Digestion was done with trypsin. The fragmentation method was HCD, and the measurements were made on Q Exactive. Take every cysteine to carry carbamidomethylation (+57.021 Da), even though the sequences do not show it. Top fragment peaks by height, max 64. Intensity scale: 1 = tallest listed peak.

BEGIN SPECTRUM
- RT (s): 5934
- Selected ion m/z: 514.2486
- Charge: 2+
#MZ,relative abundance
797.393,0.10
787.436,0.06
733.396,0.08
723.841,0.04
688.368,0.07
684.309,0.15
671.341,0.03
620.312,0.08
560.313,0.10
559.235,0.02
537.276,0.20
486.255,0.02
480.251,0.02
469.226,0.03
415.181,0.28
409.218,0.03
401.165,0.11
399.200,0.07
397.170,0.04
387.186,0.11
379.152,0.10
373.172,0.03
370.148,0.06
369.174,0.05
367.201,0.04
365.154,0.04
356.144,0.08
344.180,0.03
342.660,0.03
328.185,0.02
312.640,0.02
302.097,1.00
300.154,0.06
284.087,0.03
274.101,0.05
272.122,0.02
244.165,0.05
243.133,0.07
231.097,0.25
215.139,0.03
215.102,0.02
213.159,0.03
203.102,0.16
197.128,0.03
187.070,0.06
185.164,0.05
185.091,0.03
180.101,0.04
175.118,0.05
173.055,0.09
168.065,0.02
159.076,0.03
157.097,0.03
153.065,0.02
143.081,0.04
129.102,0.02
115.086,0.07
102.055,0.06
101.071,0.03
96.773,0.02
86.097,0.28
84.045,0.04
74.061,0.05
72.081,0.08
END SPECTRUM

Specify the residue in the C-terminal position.
R, arginine.

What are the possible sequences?
- TEIM[Oxidation]GASFR, probability 99%

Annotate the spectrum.
mz,ion
74.061,a1
84.045,Imm-E-H2O
86.097,Imm-L/I
102.055,Imm-E
175.118,y1
203.102,a2
231.097,b2
342.660,y6++
344.180,b3
367.201,y7-CH4SO++
399.200,y7++
409.218,y3
480.251,y4
537.276,y5
620.312,y6-CH4SO
684.309,y6
733.396,y7-CH4SO
797.393,y7

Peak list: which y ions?
y1, y3, y4, y5, y6 and y7.

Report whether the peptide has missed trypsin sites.
No, none.